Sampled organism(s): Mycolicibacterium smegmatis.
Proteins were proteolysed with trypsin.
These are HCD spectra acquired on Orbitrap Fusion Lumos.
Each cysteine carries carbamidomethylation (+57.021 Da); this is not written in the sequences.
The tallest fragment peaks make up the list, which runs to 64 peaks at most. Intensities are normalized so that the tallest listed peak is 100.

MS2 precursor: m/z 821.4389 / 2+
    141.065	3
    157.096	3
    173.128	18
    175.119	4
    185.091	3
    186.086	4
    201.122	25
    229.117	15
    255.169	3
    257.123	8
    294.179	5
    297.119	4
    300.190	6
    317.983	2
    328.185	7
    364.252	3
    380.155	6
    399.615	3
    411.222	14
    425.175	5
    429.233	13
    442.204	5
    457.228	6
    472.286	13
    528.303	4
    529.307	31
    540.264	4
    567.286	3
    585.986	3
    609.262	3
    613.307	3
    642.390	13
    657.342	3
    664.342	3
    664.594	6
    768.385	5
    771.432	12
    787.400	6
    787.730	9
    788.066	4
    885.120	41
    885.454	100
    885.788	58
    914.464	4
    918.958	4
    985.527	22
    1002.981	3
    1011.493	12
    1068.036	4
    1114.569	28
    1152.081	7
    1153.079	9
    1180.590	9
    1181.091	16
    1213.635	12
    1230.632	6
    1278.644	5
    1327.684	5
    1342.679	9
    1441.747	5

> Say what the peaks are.
y1 +R 175.119, y4 +PSL 472.286, y5 +G 529.307, y6 +I 642.390, y7 +E 771.432, y9 +VD 985.527, y10 +E 1114.569, y11 +V 1213.635, y12 +E 1342.679, y13 +V 1441.747, b2 +TV 201.122, b3 +V 300.190, b4 +E 429.233, b5 +V 528.303, b6 +E 657.342, b4-H2O 411.222, a2 173.128, int VVE 328.185, int VEVE 457.228

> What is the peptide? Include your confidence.
TVVEVEVDEIGPSLR (confidence 99%)

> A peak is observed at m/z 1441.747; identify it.
mz=1441.747; ion=y13; description=the last 13 residues (VEVEVDEIGPSLR), charge 1+